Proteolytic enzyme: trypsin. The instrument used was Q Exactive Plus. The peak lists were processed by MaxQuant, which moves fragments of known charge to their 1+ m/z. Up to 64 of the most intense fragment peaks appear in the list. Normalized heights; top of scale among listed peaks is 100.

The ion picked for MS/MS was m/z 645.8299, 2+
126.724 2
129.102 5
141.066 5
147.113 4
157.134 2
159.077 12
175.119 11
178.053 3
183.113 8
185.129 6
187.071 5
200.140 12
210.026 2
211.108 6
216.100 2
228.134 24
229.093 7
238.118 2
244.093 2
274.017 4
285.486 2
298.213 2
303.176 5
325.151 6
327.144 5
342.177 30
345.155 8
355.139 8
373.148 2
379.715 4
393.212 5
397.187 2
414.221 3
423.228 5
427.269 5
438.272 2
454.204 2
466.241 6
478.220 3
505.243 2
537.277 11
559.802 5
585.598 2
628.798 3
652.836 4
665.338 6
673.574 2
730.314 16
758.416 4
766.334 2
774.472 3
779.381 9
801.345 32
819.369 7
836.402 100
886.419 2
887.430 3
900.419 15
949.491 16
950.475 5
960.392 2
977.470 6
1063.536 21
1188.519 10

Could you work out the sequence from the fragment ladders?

The neutral mass is 1289.645 Da for the 2+ precursor at m/z 645.8299.

Take water plus a proton (19.018) as the start and read the y series from the C-terminus:
y1 175.119: +156.101 = R
y2 303.176: +128.057 = Q
y3 466.241: +163.065 = Y
y4 537.277: +71.036 = A
y5 665.338: +128.061 = Q
y6 779.381: +114.043 = N
y7 836.402: +57.021 = G
y8 949.491: +113.089 = L/I
y9 1063.536: +114.045 = N
Taking the last y ion from MH+ leaves 227.12 = a gap, perhaps L/I + N, or Q + V

b series, reading in from the N-terminus, initial value a proton (1.007):
b2 228.134: +227.127 = a gap, perhaps A + R, or L/I + N, or Q + V
b3 342.177: +114.043 = N

So far the sequence reads (227.127 Da)NLGNQAYQR, with masses in place of the unread parts. I and L are not distinguished.

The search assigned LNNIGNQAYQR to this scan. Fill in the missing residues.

- LN: calculated 227.127, observed 227.127
Its calculated mass is 1289.648 Da, and the precursor gives 1289.645.

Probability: 99%
Fragment assignments: y1 at 175.119; y2 at 303.176; y3 at 466.241; y4 at 537.277; y5 at 665.338; y6 at 779.381; y7 at 836.402; y8 at 949.491; y9 at 1063.536; b2 at 228.134; b3 at 342.177; y7-NH3 at 819.369; b2-NH3 at 211.108; b3-NH3 at 325.151; a2 at 200.140; int NN at 229.093